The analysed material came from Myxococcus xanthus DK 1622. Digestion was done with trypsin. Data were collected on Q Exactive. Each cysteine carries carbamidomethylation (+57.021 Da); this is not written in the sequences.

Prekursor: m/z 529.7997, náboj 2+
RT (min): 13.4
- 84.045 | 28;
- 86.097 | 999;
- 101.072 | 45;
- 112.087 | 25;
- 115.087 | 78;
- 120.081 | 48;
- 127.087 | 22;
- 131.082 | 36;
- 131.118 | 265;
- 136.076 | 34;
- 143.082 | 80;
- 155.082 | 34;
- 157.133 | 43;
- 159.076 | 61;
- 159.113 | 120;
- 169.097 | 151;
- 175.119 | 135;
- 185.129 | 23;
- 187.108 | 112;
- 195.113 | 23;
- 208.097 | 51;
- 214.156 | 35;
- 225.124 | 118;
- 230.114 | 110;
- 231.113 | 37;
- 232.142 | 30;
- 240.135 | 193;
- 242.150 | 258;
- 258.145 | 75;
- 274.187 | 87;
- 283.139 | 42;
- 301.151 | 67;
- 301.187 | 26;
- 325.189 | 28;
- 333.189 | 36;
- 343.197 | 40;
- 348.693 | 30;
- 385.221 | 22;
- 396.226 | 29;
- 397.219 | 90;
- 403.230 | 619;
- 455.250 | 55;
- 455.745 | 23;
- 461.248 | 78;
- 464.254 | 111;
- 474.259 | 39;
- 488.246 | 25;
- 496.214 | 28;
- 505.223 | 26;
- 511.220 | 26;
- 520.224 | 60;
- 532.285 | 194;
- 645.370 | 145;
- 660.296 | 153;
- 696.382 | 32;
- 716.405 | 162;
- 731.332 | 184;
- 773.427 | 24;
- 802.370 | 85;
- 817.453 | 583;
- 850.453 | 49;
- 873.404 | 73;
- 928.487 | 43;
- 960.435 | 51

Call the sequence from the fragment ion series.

Since the precursor at m/z 529.7997 has charge 2+, its neutral mass is 1057.585 Da.

The y ladder begins at 19.018 (water plus a proton) and is read from the C-terminus:
y1 175.119: +156.101 = R
y2 232.142: +57.023 = G
y3 333.189: +101.047 = T
y4 461.248: +128.059 = Q
y5 532.285: +71.037 = A
y6 645.370: +113.085 = L/I
y7 716.405: +71.035 = A
y8 817.453: +101.048 = T
From the final y ion to the full peptide (MH+): 241.14 = a gap consistent with L/I + Q

b ladder, read from the N-terminal end, beginning with a proton (1.007):
b2 242.150: +241.143 = a gap consistent with L/I + Q
b3 343.197: +101.047 = T

Result: <241.143>TALAQTGR, incomplete where a mass is shown. Mass does not tell L from I, so L stands for either.

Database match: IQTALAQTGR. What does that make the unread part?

241.143 = IQ (calculated 241.143)
The peptide's calculated mass is 1057.588 Da.

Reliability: 0.99
Identified fragments:
175.119  y1
232.142  y2
333.189  y3
461.248  y4
532.285  y5
645.370  y6
716.405  y7
817.453  y8
242.150  b2
343.197  b3
928.487  y9-17
464.254  y9-18^2
225.124  b2-17
325.189  b3-18
396.226  b4-18
214.156  a2
131.082  int(TG-28)
157.133  int(AL-28)
159.076  int(TG)
185.129  int(AL)
230.114  int(QT)
283.139  int(QTA-18)
301.151  int(QTA)
84.045  immonium Q-17
86.097  immonium L/I
101.072  immonium Q
112.087  immonium R-17